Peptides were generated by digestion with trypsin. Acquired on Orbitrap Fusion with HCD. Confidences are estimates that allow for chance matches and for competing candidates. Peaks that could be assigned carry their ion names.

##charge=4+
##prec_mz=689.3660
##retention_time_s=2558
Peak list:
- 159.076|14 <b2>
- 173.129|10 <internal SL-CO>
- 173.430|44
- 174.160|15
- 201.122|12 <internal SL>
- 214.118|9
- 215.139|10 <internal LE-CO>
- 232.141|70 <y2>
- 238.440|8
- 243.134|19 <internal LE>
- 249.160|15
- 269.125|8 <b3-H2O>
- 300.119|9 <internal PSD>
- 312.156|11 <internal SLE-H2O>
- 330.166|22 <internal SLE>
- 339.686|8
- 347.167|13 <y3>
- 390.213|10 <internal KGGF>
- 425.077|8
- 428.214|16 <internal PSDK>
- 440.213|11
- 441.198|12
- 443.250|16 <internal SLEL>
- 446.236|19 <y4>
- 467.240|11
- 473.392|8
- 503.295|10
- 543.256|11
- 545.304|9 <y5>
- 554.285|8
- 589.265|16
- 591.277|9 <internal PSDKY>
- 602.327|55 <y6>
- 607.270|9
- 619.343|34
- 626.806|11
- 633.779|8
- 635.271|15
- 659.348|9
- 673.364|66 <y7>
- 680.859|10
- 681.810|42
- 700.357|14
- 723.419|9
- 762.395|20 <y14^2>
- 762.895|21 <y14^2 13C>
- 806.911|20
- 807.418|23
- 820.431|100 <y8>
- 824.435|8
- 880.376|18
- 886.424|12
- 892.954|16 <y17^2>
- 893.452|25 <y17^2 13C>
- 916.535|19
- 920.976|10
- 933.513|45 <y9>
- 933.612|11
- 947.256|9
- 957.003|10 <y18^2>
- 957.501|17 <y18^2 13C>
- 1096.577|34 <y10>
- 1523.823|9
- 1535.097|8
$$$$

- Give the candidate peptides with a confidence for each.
  GTQSLELIKGGFPSDKYLFAGVVDGR
Estimated confidence: 99%